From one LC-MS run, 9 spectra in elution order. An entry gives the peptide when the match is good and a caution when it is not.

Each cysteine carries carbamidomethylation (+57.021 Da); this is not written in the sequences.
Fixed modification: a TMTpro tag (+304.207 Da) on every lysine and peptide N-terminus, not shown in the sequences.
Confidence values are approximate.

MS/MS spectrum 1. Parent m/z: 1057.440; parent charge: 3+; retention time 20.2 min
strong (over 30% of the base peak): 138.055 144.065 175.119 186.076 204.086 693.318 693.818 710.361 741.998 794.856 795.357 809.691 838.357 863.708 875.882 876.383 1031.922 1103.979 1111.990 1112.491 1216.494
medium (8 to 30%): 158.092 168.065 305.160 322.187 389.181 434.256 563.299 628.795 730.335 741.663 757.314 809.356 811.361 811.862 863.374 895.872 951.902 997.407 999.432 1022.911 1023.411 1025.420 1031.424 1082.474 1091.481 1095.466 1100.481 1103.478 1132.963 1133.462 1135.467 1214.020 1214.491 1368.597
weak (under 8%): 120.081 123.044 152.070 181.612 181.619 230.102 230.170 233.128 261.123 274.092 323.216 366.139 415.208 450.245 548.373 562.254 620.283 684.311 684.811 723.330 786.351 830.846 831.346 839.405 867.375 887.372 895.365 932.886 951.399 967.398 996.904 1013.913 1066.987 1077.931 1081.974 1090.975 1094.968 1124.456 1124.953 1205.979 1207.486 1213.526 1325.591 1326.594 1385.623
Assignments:
120.081  imm F
138.055  ox HexNAc fragment
144.065  ox HexNAc fragment
158.092  y1-NH3
168.065  ox HexNAc-2H2O
175.119  y1
186.076  ox HexNAc-H2O
204.086  ox HexNAc
233.128  int(PY-CO)
261.123  int(PY)
274.092  ox NeuAc-H2O
305.160  y2-NH3
322.187  y2
366.139  ox HexHexNAc
389.181  int(PYQ)
434.256  b1
450.245  y3
562.254  b6 2+
563.299  b2
620.283  y9-NH3 2+
628.795  y9 2+
684.311  y10-H2O 2+
684.811  y10-H2O 2+ 13C
693.318  y10 2+
693.818  y10 2+ 13C
710.361  y5
723.330  b3
741.663  Y0 3+
757.314  b9 2+
809.356  Y1 3+
830.846  y12 2+
831.346  y12 2+ 13C
838.357  b4
839.405  y6
887.372  b11 2+
895.365  y13 2+
951.399  b12 2+
951.902  b12 2+ 13C
967.398  b5
999.432  y7
1082.474  y8-H2O
1100.481  y8
1111.990  Y0 2+
1112.491  Y0 2+ 13C
1213.526  Y1 2+
1368.597  y10-NH3
1385.623  y10
Top candidate: EECDERT[Glycan:O-HexNAc1Hex1NeuAc2]CEPYQFR
Confidence in the match: highly likely, 90%

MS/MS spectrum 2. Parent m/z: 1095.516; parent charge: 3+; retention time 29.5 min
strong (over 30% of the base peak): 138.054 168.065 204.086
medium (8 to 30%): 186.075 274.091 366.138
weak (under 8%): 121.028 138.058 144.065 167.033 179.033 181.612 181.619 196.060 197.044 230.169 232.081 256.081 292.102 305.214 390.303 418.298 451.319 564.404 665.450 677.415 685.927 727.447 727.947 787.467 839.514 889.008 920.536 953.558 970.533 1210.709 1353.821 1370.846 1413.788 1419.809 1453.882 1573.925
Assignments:
138.054  ox HexNAc fragment
144.065  ox HexNAc fragment
168.065  ox HexNAc-2H2O
186.075  ox HexNAc-H2O
204.086  ox HexNAc
274.091  ox NeuAc-H2O
292.102  ox NeuAc
305.214  cleaved tag
366.138  ox HexHexNAc
390.303  a1
418.298  b1
451.319  y1
564.404  y2
665.450  y3
685.927  Y0 2+
787.467  Y1 2+
839.514  y5
889.008  Y2 2+
920.536  b6
953.558  y6
1370.846  Y0
1573.925  Y1
Top candidate: LN[Glycan:HexNAc4Hex5NeuAc1]SSTIK
Confidence in the match: highly likely, 90%

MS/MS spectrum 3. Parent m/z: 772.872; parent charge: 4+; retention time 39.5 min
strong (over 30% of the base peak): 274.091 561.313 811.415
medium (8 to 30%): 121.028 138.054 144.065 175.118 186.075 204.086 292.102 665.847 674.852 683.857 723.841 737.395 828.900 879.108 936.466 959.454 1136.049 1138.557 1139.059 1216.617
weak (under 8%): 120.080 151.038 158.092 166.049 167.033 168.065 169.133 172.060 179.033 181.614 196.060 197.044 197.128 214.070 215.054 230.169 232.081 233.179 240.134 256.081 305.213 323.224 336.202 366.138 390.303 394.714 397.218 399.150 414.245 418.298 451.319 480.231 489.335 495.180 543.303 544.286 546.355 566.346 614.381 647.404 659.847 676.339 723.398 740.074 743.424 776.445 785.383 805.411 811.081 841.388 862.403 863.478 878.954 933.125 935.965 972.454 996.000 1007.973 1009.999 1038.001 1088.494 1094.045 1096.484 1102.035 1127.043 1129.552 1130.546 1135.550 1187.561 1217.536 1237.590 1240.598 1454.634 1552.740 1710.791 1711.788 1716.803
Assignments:
120.080  imm F
138.054  ox HexNAc fragment
144.065  ox HexNAc fragment
158.092  y1-NH3
168.065  ox HexNAc-2H2O
169.133  int(PV-CO)
175.118  y1
186.075  ox HexNAc-H2O
197.128  int(PV)
204.086  ox HexNAc
240.134  int(PAA)
274.091  ox NeuAc-H2O
292.102  ox NeuAc
305.213  cleaved tag
366.138  ox HexHexNAc
390.303  a1
397.218  y4-NH3
399.150  int(PGED)
414.245  y4
418.298  b1
480.231  y9 2+
489.335  b2
544.286  y5-NH3
546.355  b3
561.313  y5
647.404  b4
676.339  y6
737.395  b11 2+
776.445  b5
785.383  y14 2+
811.415  Y0 3+
828.900  y15 2+
862.403  y8
863.478  b6
878.954  b14 2+
879.108  Y1 3+
936.466  b15 2+
959.454  y9
972.454  y18 2+
1007.973  y19 2+
1009.999  b16 2+
1088.494  y10
1094.045  b18 2+
1216.617  Y0 2+
1217.536  y11
1552.740  y14-NH3
Top candidate: LAGTESPVREEPGEDFPAAR with O-linked sugar of composition HexNAc1Hex1NeuAc1 (+656.228 Da) (unlocalised)
Confidence in the match: highly likely, 90%

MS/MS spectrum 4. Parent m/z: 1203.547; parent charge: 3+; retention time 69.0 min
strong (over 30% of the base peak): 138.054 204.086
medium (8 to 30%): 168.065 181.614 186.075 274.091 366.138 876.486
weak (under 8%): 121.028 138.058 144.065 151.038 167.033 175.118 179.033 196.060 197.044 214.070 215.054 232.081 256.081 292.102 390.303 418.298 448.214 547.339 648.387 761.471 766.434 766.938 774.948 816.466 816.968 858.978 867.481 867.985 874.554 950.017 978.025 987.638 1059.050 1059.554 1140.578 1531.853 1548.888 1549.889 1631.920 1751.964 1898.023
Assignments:
138.054  ox HexNAc fragment
144.065  ox HexNAc fragment
168.065  ox HexNAc-2H2O
175.118  y1
186.075  ox HexNAc-H2O
204.086  ox HexNAc
274.091  ox NeuAc-H2O
292.102  ox NeuAc
366.138  ox HexHexNAc
390.303  a1
418.298  b1
448.214  y4
547.339  b2
648.387  b3
761.471  b4
774.948  Y0 2+
874.554  b5
876.486  Y1 2+
978.025  Y2 2+
987.638  b6
1059.050  Y3 2+
1059.554  Y3 2+ 13C
1548.888  Y0
1549.889  Y0 13C
1751.964  Y1
1898.023  Y1+Fuc
Top candidate: IETILLN[Glycan:HexNAc4Hex5Fuc1NeuAc1]GTDR
Confidence in the match: highly likely, 90%

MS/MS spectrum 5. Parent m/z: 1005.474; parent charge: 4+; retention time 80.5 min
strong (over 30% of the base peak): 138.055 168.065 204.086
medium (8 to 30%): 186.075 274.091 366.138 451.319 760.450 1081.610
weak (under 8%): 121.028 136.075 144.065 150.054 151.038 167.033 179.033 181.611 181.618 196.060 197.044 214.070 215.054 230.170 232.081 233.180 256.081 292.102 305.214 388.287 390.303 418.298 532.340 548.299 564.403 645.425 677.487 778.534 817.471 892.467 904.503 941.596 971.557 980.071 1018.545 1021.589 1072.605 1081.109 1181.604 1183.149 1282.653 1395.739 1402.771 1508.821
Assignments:
136.075  imm Y
138.055  ox HexNAc fragment
144.065  ox HexNAc fragment
168.065  ox HexNAc-2H2O
186.075  ox HexNAc-H2O
204.086  ox HexNAc
274.091  ox NeuAc-H2O
292.102  ox NeuAc
305.214  cleaved tag
366.138  ox HexHexNAc
390.303  a1
418.298  b1
451.319  y1
532.340  b2
564.403  y2
645.425  b3
677.487  y3
760.450  b4
778.534  y4
817.471  b5
904.503  b6
941.596  y5
980.071  Y0 2+
1018.545  b7
1081.610  Y1 2+
1181.604  b8
1183.149  Y2 2+
1282.653  b9
1395.739  b10
1508.821  b11
Top candidate: LNLDGSNYTLLK carrying about 2060 Da of N-glycan of unsettled composition
Confidence in the match: highly likely, 90%

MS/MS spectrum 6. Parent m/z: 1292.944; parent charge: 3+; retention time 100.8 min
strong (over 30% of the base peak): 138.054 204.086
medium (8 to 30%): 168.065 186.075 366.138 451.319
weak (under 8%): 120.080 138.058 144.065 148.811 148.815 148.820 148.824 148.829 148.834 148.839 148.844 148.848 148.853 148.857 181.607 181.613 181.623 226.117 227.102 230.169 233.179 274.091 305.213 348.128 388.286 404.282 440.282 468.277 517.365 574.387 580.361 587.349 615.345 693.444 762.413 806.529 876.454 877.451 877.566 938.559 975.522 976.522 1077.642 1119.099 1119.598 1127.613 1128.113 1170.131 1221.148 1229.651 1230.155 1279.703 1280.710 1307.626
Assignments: no ion series assigned
Top candidate: unknown

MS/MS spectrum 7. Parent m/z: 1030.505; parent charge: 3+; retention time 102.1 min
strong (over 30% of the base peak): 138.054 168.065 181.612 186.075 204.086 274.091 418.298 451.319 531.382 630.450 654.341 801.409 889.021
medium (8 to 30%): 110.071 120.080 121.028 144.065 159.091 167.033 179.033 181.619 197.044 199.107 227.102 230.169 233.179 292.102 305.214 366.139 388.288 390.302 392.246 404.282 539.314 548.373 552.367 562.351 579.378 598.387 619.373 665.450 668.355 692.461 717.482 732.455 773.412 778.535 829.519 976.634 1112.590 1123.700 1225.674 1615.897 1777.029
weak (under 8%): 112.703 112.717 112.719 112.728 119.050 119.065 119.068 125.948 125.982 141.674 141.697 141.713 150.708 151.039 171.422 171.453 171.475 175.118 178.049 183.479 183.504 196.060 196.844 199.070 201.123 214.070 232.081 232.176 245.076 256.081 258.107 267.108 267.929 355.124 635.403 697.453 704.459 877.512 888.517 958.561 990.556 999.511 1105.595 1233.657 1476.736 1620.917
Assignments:
120.080  imm F
138.054  ox HexNAc fragment
144.065  ox HexNAc fragment
168.065  ox HexNAc-2H2O
186.075  ox HexNAc-H2O
199.107  int(PT)
204.086  ox HexNAc
274.091  ox NeuAc-H2O
292.102  ox NeuAc
305.214  cleaved tag
366.139  ox HexHexNAc
392.246  b1
451.319  y1
539.314  b2
552.367  y2
562.351  y7 2+
654.341  b3
665.450  y3
773.412  a4
778.535  y4
801.409  b4
889.021  Y0 2+
976.634  y6
990.556  Y1 2+
999.511  b6
1112.590  b7
1123.700  y7
1225.674  b8
1777.029  Y0
Top candidate: SFDFPTLITK + O-linked sugar of composition HexNAc2Hex2NeuAc2 (+1312.455 Da) (site open)
Confidence in the match: highly likely, 90%

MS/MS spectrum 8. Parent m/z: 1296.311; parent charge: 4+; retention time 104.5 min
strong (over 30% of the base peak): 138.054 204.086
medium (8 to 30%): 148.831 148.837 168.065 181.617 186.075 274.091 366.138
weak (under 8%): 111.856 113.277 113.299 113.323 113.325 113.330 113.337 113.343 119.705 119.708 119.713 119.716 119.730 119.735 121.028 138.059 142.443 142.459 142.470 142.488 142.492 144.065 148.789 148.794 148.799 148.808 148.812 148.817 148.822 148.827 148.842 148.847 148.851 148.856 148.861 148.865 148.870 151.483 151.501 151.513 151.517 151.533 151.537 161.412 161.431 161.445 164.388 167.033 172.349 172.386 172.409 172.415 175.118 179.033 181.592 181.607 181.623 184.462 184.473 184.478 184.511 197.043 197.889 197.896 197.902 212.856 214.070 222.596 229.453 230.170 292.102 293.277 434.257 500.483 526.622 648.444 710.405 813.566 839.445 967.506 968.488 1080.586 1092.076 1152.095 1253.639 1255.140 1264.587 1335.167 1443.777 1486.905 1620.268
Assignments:
138.054  ox HexNAc fragment
144.065  ox HexNAc fragment
168.065  ox HexNAc-2H2O
175.118  y1
186.075  ox HexNAc-H2O
204.086  ox HexNAc
274.091  ox NeuAc-H2O
292.102  ox NeuAc
366.138  ox HexHexNAc
434.257  b1
710.405  b3
839.445  b4
967.506  b5
1080.586  b6
1152.095  Y1 2+
1253.639  Y2 2+
Top candidate: EYLEQISTLINTTDR, glycosylated (about 3082 Da of glycan, composition uncertain)
Confidence in the match: highly likely, 90%

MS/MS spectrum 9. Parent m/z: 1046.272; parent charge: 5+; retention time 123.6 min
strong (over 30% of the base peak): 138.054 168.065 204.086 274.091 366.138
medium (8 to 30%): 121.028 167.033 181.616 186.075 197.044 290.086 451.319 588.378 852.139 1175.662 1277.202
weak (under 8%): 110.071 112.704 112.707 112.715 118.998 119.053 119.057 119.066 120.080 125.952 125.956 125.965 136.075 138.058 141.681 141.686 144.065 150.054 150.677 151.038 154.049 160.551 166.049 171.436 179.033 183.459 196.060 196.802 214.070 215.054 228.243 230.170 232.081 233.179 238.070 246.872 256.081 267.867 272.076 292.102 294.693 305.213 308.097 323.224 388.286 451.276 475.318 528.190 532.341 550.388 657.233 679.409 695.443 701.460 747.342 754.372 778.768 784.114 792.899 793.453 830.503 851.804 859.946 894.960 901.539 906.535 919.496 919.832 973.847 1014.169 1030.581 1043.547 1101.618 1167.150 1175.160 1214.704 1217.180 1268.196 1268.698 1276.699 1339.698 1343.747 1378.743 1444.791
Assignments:
110.071  imm H
120.080  imm F
138.054  ox HexNAc fragment
144.065  ox HexNAc fragment
168.065  ox HexNAc-2H2O
186.075  ox HexNAc-H2O
204.086  ox HexNAc
274.091  ox NeuAc-H2O
290.086  ox NeuGc-H2O
292.102  ox NeuAc
294.693  y2 2+
305.213  cleaved tag
308.097  ox NeuGc
366.138  ox HexHexNAc
451.276  y5 2+
451.319  y1
475.318  b2
528.190  ox Hex2HexNAc
532.341  b3
588.378  y2
657.233  ox HexHexNAcNeuAc
679.409  b4
701.460  y3
784.114  Y0 3+
793.453  b5
830.503  y4
851.804  Y1 3+
852.139  Y1 3+ 13C
901.539  y5
906.535  b6
919.496  Y2 3+
919.832  Y2 3+ 13C
1030.581  y6
1101.618  y7
1175.662  Y0 2+
1214.704  y8
1277.202  Y1 2+
1343.747  y9
1378.743  Y2 2+
1444.791  y10
Top candidate: GLGFN[Glycan:HexNAc5Hex6NeuAc2NeuGc1]LTELAEAEIHK
Confidence in the match: highly likely, 90%

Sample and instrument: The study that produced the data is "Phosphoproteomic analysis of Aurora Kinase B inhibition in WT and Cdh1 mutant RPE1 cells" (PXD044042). Material from Homo sapiens was analysed. Digestion protease: trypsin. The instrument was Orbitrap Eclipse, and the fragmentation method was HCD.